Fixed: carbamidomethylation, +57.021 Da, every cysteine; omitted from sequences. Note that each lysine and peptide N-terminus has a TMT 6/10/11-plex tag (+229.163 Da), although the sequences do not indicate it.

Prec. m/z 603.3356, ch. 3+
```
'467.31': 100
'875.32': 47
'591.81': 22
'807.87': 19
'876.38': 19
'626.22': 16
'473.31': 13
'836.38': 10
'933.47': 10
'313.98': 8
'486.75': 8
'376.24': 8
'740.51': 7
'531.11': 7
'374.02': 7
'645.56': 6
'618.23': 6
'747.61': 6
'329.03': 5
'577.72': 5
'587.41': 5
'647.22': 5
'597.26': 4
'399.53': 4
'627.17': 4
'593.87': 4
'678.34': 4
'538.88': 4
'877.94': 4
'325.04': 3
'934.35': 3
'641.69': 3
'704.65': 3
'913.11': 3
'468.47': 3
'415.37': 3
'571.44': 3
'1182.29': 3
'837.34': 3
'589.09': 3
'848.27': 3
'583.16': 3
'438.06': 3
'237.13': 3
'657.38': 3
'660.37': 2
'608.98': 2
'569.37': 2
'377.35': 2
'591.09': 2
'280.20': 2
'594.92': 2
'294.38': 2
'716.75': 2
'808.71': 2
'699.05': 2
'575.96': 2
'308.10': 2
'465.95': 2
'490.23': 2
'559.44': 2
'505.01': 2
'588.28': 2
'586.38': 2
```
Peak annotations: 329.03 y3 | 626.22 y6 | 836.38 y8 | 933.47 y9 | 467.31 y9(2+) | 618.23 b4 | 875.32 b6 | 486.75 b7(2+) | 591.81 b9(2+) | 740.51 b12(2+) | 627.17 y6 M+1 | 837.34 y8 M+1 | 876.38 b6 M+1 | 934.35 y9 M+1
Potential peptides:
1) AFGLEQPPLPEAPGR: near certain
Modifications: only the fixed ones; Chemical formula: C80[13C]4H131N20[15N]O23; Calculated monoisotopic mass: 1806.9831 Da; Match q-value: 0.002; Protein: NMDA receptor synaptonuclear signaling and neuronal migration factor (Nsmf, Q99NF2); Residues: 183-197

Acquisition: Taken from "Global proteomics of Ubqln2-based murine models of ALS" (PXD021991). The study's record names Homo sapiens and Mus musculus. Conditions of this sample: material: hippocampus; tmt channels: Ubqln2 knockout and wild type littermates mixed; method: TMT10-plex SPS-MS3, Orbitrap Fusion; fraction: 7. Proteolysis was carried out with trypsin. Spectra were acquired by CID fragmentation. Fragment m/z values are accurate only to about 0.5.